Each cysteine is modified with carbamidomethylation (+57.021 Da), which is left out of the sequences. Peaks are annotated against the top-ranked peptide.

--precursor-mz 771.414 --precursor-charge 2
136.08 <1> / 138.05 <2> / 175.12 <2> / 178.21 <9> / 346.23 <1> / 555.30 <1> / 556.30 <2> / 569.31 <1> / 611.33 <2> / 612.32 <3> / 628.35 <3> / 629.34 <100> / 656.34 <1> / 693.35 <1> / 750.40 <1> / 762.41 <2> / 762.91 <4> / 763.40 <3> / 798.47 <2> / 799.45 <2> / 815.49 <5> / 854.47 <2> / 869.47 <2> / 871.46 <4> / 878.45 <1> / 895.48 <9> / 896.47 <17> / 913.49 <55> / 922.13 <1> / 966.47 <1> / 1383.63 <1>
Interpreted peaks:
175.12 → y_1
629.34 → y_5
628.35 → b_5
798.47 → b_7
913.49 → b_8
612.32 → y_5-NH3
611.33 → b_5-NH3
895.48 → b_8-H2O
896.47 → b_8-NH3
762.41 → parent-H2O++
762.91 → parent-NH3++
136.08 → Imm-Y
First choice: TRRVDAVDPPYPR (0.90)
Modified residues: none
Elemental formula: C67H108N22O20
Theoretical neutral mass: 1540.8110 Da
Intensity explained: 83%
Bonds covered: 4 of 12
Precursor neutral mass: 1540.813 Da
Residues the ladder does not order: T1-D5, A6-V7, P9-P12

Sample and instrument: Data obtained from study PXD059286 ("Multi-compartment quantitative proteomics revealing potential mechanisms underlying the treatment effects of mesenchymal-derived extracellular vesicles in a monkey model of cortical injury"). The sample was taken from Macaca mulatta. Sample conditions: material: depleted plasma; health: cortical injury of primary motor cortex; time: 14 days after injury (before second infusion). Digest: trypsin. Data were collected with HCD fragmentation on Orbitrap Fusion Lumos.